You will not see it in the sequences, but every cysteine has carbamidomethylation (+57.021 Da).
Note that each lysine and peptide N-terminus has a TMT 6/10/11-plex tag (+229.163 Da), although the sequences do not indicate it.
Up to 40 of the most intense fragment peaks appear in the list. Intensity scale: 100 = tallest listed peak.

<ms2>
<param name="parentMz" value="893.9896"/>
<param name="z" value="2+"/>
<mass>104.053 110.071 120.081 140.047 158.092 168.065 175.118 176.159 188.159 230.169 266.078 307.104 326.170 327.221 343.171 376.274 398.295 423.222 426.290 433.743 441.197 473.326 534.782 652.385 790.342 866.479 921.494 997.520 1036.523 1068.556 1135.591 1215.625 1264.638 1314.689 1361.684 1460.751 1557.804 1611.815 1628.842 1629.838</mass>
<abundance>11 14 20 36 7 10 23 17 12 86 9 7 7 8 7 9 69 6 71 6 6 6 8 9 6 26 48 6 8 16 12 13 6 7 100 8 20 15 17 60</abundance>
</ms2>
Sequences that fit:
  PVPEVDMAFVINAR, confident
Modified residues: only the fixed ones
Molecular formula: C78[13C]4H132N19[15N]O22S
Species: Nematostella vectensis
Precursor neutral mass: 1785.965 Da
Annotation:
- 104.053: M immonium
- 120.081: F immonium
- 158.092: y1-NH3
- 175.118: y1
- 230.169: whole tag
- 326.170: internal VPE
- 327.221: b1
- 343.171: y3-NH3
- 398.295: a2
- 426.290: b2
- 441.197: internal PEVD
- 652.385: b4
- 866.479: b6
- 921.494: y8
- 997.520: b7
- 1036.523: y9
- 1068.556: b8
- 1135.591: y10
- 1215.625: b9
- 1264.638: y11
- 1314.689: b10
- 1361.684: y12
- 1460.751: y13

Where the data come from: Species sampled: Nematostella vectensis. Conditions of this sample: material: decellularized mesoglea (extracellular matrix). The proteins were cleaved with trypsin. Instrument used: Q Exactive.